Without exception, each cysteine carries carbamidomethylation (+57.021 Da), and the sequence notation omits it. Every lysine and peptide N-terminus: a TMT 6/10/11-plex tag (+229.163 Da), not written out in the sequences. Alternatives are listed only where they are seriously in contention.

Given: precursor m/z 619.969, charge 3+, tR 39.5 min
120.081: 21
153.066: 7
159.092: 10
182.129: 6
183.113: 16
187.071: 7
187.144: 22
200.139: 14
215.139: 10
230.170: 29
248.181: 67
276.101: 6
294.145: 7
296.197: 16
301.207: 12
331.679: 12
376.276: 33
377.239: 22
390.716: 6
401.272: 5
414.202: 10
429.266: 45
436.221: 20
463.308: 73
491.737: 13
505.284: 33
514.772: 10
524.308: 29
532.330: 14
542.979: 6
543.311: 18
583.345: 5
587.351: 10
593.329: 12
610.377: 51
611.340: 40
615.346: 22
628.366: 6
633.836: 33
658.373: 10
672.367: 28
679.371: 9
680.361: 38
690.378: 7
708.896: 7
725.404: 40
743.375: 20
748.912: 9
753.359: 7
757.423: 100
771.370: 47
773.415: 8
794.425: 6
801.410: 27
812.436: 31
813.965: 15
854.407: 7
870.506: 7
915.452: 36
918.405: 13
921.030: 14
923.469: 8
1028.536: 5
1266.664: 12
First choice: FFSCM[Oxidation]QSDFSK
Assignment confidence: very strong
Also possible: nothing close
Calculated monoisotopic mass: 1856.8843 Da
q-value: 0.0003
Measured neutral mass: 1856.885 Da
Matched peaks: 120.081 [Imm-F]; 230.170 [whole tag]; 376.276 [y1]; 377.239 [b1]; 463.308 [y2]; 524.308 [b2]; 583.345 [a3]; 593.329 [b3-H2O]; 610.377 [y3]; 611.340 [b3]; 725.404 [y4]; 743.375 [a4]; 753.359 [b4-H2O]; 771.370 [b4]; 794.425 [y5-H2O]; 812.436 [y5]; 854.407 [b5-CH4SO]; 918.405 [b5]; 923.469 [y6-NH3]

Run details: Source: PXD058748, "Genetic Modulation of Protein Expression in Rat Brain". The sample is from Rattus norvegicus. Sample conditions: material: whole brain. enzyme=trypsin. Acquired on Orbitrap Fusion with HCD.